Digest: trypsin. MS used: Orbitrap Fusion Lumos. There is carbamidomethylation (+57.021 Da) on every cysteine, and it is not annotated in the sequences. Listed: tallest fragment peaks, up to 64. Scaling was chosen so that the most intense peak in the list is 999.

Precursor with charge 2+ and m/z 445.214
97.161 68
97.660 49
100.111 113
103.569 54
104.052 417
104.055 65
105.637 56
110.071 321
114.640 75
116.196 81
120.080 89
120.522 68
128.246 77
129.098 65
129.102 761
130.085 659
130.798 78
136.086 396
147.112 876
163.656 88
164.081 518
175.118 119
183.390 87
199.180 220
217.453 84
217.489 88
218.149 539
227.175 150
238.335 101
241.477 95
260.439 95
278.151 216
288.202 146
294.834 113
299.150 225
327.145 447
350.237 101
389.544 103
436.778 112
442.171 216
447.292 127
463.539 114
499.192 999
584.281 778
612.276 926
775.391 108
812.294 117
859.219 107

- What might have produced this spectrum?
  [+26.0157]-HYDGLMK
Confidence in the match: 90%
Other contenders: none in contention

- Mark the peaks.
  147.112 y1; 278.151 y2; 164.081 b1; 327.145 b2; 442.171 b3; 499.192 b4; 612.276 b5; 129.102 y1-H2O; 130.085 y1-NH3; 136.086 a1; 299.150 a2; 584.281 a5; 104.052 Imm-M; 110.071 Imm-H

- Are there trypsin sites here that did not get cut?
  Zero missed sites.

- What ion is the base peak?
  That peak, m/z 499.192, is b4: the first 4 residues (HYDG), charge 1+.

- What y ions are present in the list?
  y1 and y2.